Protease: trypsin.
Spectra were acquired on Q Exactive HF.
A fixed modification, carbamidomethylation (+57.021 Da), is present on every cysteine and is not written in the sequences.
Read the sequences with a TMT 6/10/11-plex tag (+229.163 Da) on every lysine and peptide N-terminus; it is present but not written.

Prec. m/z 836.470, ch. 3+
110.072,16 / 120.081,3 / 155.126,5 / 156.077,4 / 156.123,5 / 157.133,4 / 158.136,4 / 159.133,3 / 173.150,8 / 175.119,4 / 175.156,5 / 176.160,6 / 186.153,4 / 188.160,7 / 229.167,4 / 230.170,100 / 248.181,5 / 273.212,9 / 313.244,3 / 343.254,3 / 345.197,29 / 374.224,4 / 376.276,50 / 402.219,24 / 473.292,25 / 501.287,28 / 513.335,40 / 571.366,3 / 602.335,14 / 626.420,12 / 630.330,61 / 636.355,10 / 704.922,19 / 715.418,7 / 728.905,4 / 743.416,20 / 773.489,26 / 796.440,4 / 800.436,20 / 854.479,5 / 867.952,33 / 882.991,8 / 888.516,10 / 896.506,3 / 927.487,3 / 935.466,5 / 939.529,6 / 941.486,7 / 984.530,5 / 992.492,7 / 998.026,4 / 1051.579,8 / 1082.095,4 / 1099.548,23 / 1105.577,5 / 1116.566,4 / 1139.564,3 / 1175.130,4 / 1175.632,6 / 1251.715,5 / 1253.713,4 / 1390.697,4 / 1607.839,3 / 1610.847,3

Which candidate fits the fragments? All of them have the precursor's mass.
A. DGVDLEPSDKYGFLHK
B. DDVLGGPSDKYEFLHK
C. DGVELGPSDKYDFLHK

Answer: C

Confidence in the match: 0.99
Interpreted peaks:
y1 +K: 376.28
y2 +H: 513.34
y3 +L: 626.42
y4 +F: 773.49
y5 +D: 888.52
y6 +Y: 1051.58
y7^2 +K: 704.92
y10^2 +PSD: 854.48
y11^2 +G: 882.99
y12^2 +L: 939.53
y15^2 +GVE: 1082.10
b1 +D: 345.20
b2 +G: 402.22
b3 +V: 501.29
b4 +E: 630.33
b5 +L: 743.42
b6 +G: 800.44
b8 +PS: 984.53
b9 +D: 1099.55
b10^2 +K: 728.91
b12^2 +YD: 867.95
b13^2 +F: 941.49
b14^2 +L: 998.03
a2: 374.22
a3: 473.29
a4: 602.34
a5: 715.42
internal-DKY: 636.36
internal-PSDKYD: 935.47
imm. H: 110.07
imm. F: 120.08
tag ion: 230.17